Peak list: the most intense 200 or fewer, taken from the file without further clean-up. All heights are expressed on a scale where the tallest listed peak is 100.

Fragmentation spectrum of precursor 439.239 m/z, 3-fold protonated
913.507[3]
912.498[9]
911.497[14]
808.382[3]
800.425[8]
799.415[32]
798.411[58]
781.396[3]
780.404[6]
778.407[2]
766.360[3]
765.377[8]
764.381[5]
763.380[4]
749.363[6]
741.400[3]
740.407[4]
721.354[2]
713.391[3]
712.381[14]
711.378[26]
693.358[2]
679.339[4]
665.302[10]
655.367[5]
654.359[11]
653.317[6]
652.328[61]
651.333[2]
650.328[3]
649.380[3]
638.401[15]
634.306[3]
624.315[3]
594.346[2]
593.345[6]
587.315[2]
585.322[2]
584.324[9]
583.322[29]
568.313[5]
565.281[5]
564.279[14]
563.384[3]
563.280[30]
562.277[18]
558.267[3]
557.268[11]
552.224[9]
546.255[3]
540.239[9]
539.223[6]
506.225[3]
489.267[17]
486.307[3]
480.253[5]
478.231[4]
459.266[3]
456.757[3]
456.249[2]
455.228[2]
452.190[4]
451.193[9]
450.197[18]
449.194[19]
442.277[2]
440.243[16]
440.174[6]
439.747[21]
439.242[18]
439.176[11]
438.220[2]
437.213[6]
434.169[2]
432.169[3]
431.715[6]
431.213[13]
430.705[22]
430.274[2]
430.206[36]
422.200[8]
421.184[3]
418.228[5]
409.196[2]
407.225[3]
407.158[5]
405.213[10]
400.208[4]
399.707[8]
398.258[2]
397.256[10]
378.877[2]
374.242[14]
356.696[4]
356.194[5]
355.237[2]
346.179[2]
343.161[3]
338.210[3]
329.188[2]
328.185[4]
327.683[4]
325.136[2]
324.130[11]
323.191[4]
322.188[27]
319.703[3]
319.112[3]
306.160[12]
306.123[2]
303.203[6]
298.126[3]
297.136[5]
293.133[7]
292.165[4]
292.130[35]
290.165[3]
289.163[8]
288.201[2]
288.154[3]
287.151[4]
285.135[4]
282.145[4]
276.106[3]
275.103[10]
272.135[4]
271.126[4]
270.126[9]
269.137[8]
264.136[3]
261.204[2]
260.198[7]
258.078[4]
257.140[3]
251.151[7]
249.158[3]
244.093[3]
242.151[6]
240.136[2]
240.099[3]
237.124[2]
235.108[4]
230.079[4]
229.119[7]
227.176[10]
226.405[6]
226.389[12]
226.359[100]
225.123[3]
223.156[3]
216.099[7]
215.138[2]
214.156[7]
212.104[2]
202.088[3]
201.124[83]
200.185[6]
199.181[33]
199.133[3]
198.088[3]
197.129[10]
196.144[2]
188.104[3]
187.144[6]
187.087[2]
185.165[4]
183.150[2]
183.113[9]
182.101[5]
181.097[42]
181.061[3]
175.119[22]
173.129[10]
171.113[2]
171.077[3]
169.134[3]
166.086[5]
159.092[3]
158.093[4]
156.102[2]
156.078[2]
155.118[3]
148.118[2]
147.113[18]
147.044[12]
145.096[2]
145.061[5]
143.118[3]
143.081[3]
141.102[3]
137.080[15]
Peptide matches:
#1 YQLLSGAGEHLK (very strong, 99%)
Chemical formula: C59H94N16O18; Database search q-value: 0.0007; Species: Homo sapiens
Peak assignments:
y_1: 147.113
y_2: 260.198
y_3: 397.256
y_3++: 199.133
y_5: 583.322
y_5++: 292.165
y_6: 654.359
y_6++: 327.683
y_7: 711.378
y_7++: 356.194
y_8: 798.411
y_8++: 399.707
y_9: 911.497
y_9++: 456.249
b_2: 292.130
b_3: 405.213
y_8-H2O: 780.404
y_11-NH3++: 568.313
b_2-NH3: 275.103
b_5-H2O: 587.315
a_2: 264.136
p+++: 439.242
SGA-H2O internal: 198.088
SGA internal: 216.099
GEH-H2O internal: 306.123
GEH internal: 324.130
QLL internal: 355.237
GEHL internal: 437.213
y_1 13C: 148.118
b_2-NH3 13C: 276.106
b_2 13C: 293.133
GEH internal 13C: 325.136
y_6++ 13C: 328.185
y_7++ 13C: 356.696
y_3 13C: 398.258
y_8++ 13C: 400.208
GEHL internal 13C: 438.220
y_5 13C: 584.324
y_5 13C2: 585.322
y_6 13C: 655.367
y_7 13C: 712.381
y_8 13C: 799.415
y_8 13C2: 800.425
y_9 13C: 912.498
y_9 13C2: 913.507

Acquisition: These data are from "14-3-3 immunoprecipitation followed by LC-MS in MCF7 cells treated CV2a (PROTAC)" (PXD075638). Biological source: Homo sapiens. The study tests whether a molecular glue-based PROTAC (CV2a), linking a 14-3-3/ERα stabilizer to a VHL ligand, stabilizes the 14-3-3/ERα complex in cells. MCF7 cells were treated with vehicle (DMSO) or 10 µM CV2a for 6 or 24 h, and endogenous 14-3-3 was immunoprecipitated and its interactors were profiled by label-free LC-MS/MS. Sample details: strain: MCF7; material: cells; extract: pan-14-3-3 immunoprecipitation. Digested with trypsin. Acquisition details: instrument Orbitrap Exploris 480, fragmentation HCD.